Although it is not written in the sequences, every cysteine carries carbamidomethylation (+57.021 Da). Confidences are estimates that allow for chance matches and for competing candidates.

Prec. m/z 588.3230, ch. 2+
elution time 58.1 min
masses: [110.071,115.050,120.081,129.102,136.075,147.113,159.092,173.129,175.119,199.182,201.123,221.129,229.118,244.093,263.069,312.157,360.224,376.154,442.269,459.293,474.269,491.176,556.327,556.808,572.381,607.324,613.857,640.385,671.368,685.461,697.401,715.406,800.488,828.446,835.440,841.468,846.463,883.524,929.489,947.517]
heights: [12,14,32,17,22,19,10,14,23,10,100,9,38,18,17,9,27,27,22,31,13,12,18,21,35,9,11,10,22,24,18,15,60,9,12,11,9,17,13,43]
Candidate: DLM[+15.9949]DLLVNVK
Conf.: 99%
Could also be: none in contention
Intensity explained: 60%; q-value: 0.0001; Observed mass: 1174.631 Da
What each peak is: 147.113 (y1+ +K), 360.224 (y3+ +NV), 459.293 (y4+ +V), 572.381 (y5+ +L), 685.461 (y6+ +L), 800.488 (y7+ +D), 947.517 (y8+ +M[+15.9949]), 474.269 (y8++), 229.118 (b2+ +DL), 376.154 (b3+ +M[+15.9949]), 491.176 (b4+ +D), 129.102 (y1-H2O+), 442.269 (y4-NH3+), 883.524 (y8-CH4SO+), 312.157 (b3-CH4SO+), 201.123 (a2+), 263.069 (internal M[+15.9949]D)

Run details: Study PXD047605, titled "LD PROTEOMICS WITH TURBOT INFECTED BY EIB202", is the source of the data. organism=Scophthalmus maximus. Sample conditions: material: liver lipid droplets; time: 48 hours post-injection; treatment: PBS injection (control). Cleavage enzyme: trypsin. Fragmentation was carried out by HCD, with Q Exactive HF as the instrument.